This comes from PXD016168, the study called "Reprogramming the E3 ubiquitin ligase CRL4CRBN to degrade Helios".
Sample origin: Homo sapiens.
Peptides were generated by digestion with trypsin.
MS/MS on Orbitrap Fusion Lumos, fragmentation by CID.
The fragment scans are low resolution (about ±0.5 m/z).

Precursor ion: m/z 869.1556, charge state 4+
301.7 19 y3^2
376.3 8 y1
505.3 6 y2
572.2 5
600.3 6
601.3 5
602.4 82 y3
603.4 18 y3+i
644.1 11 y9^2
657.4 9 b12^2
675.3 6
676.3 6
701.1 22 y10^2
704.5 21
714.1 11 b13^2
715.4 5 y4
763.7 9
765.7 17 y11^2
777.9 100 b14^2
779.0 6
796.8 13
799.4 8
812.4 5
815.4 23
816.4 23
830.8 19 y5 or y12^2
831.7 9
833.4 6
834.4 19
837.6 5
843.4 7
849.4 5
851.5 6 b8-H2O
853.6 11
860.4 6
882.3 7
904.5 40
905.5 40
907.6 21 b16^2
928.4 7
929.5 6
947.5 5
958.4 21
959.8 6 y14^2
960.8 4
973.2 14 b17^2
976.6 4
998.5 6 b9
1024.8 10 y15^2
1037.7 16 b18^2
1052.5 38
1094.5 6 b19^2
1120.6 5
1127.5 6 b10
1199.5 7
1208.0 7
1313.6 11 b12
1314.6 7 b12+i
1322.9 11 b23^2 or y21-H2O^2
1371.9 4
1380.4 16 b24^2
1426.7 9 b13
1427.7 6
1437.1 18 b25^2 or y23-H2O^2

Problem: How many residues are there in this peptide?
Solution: Residues: 28.

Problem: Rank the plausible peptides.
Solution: {"(+229.16)-AGPGADNGEEGEIEEEMENPEMVDLPEK(+229.16)": "99%"}

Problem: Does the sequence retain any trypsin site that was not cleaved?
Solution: No.

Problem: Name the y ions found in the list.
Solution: y1, y2, y3, y4, y9, y10, y11, y14 and y15.